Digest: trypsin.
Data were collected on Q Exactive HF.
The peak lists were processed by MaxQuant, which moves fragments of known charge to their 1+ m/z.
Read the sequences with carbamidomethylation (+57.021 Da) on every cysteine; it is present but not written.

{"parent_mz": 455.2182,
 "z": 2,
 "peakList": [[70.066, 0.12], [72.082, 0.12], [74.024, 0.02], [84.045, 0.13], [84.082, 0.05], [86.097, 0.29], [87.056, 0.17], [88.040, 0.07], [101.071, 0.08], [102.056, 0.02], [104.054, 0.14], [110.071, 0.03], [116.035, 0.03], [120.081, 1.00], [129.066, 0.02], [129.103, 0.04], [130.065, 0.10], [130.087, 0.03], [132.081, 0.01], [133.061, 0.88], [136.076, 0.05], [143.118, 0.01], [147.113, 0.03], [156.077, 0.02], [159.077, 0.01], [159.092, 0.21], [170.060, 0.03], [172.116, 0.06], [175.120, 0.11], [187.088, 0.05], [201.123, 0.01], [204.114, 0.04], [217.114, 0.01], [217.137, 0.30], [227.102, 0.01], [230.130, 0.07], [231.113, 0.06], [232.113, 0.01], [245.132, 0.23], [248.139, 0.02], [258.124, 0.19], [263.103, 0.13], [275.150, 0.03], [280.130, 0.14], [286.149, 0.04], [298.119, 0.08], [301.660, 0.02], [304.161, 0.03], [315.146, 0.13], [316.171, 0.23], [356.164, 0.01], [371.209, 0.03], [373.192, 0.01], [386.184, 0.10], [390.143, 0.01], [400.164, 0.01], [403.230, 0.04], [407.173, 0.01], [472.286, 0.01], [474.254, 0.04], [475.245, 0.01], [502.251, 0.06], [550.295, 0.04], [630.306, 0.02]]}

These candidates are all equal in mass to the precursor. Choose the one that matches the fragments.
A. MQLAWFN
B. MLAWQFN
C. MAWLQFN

B fits best.

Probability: 90%
Assignments: 84.045 = Imm-Q-NH3, 86.097 = Imm-L/I, 87.056 = Imm-N, 101.071 = Imm-Q, 104.054 = Imm-M, 116.035 = y1-NH3, 120.081 = Imm-F, 133.061 = y1, 159.092 = Imm-W, 217.137 = a2, 230.130 = internal AW-CO, 245.132 = b2, 258.124 = internal AW, 263.103 = y2-NH3, 280.130 = y2, 315.146 = internal WQ, 316.171 = b3, 371.209 = internal LAW, 386.184 = internal AWQ, 474.254 = a4, 502.251 = b4, 630.306 = b5